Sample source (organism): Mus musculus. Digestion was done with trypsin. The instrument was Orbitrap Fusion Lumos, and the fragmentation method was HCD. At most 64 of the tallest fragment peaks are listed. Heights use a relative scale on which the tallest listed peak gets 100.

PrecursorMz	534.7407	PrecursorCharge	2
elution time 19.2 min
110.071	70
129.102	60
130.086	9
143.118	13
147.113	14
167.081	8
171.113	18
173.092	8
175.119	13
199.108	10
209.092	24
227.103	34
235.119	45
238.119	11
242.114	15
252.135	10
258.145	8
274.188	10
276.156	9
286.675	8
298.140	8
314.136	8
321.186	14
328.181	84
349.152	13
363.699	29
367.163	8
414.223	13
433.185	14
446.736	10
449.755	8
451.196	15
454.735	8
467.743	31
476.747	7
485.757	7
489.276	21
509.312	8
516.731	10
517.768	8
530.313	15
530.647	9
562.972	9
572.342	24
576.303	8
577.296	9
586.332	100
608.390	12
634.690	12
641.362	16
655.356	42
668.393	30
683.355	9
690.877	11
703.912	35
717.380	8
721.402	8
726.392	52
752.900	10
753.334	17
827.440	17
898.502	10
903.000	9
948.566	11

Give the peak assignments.
y(1) at 175.119, y(2) at 274.188, y(4) at 489.276, y(5) at 586.332, y(6) at 753.334, y(6)-H3PO4 at 655.356, y(6)-H3PO4++ at 328.181, y(7)-H3PO4 at 726.392, y(7)-H3PO4++ at 363.699, y(8)-H3PO4 at 827.440, y(8)-H3PO4++ at 414.223, b(2)-H2O at 227.103, b(3)-H2O at 298.140, p-H3PO4++ at 485.757

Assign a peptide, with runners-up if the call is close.
- (ac)-TTAS(ph)PSQVR - very strong

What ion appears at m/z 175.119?
The ion y(1) accounts for m/z 175.119: the last residue (R), charge 1+.

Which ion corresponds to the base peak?
The signal at m/z 586.332 corresponds to y(5), namely the last 5 residues (PSQVR), charge 1+.

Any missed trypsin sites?
No.